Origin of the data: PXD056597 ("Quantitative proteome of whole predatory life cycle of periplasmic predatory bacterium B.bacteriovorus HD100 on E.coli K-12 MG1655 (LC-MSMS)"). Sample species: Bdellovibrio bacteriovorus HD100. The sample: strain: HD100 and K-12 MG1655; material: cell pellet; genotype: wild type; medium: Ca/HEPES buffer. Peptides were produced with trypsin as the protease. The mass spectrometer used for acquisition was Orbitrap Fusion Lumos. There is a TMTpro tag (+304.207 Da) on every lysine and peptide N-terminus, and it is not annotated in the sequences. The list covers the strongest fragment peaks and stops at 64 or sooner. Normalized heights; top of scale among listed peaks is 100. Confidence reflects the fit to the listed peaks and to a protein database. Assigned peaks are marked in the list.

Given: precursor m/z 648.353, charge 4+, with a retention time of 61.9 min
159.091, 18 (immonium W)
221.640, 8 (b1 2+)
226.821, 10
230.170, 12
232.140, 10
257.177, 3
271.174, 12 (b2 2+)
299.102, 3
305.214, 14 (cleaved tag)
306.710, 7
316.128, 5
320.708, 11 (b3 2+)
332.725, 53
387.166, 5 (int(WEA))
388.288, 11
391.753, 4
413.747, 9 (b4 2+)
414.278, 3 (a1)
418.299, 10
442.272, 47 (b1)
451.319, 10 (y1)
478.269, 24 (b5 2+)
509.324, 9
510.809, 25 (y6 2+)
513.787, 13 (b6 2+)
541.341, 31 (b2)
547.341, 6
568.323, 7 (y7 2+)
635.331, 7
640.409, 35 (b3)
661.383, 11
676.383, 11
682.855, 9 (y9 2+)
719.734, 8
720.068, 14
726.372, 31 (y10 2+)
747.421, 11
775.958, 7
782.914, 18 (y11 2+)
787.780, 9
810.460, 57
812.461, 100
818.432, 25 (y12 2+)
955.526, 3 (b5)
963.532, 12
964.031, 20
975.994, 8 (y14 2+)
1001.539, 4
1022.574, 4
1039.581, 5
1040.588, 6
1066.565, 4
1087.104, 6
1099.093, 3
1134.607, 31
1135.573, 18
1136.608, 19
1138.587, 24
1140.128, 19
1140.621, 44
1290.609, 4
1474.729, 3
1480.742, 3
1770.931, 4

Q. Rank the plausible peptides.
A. HVVWEALSNDDVREGQK - 0.99